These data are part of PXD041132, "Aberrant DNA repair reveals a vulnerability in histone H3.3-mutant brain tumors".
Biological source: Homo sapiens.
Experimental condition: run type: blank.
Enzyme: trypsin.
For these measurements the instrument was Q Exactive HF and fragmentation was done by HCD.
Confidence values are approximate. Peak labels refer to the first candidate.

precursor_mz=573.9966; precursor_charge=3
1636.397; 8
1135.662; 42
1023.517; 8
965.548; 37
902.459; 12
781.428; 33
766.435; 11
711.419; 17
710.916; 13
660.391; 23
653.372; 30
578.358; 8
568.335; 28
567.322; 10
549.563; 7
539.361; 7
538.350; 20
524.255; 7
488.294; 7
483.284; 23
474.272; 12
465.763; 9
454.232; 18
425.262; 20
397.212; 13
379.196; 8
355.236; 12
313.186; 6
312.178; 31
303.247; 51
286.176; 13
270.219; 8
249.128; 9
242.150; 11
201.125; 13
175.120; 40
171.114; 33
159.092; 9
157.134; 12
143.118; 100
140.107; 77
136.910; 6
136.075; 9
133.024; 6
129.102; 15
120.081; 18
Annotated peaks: 175.120 [y_1 +R]; 312.178 [y_2 +H]; 425.262 [y_3 +I]; 538.350 [y_4 +L]; 653.372 [y_5 +D]; 781.428 [y_6 +Q]; 965.548 [y_7 +K(prop)]; 483.284 [y_7 2+]; 1135.662 [y_9 +GI]; 568.335 [y_9 2+]; 660.391 [y_10 2+ +K(prop)]; 710.916 [y_11 2+ +T]; 171.114 [b_2 +GL]; 474.272 [y_7-H2O 2+]; 766.435 [y_12-H2O 2+]; 567.322 [b_5-H2O]; 143.118 [a_2]; 242.150 [internal K(prop)G]; 286.176 [internal TK(prop)]; 313.186 [internal K(prop)Q]; 355.236 [internal K(prop)GI]; 711.419 [y_11 2+ isotope]
First choice: GLETK(prop)GIK(prop)QDLIHR
Match confidence: strong
PTMs: propionylation on K5 and propionylation on K8
Chemical formula: C76H130N22O23
Theoretical neutral mass: 1718.9679 Da
Mass error: +0.0 ppm
Backbone bonds with an ion: 11 of 13
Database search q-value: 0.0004
Protein: SAP domain-containing ribonucleoprotein (SARNP, P82979)
Organism: Homo sapiens
Precursor neutral mass: 1718.968 Da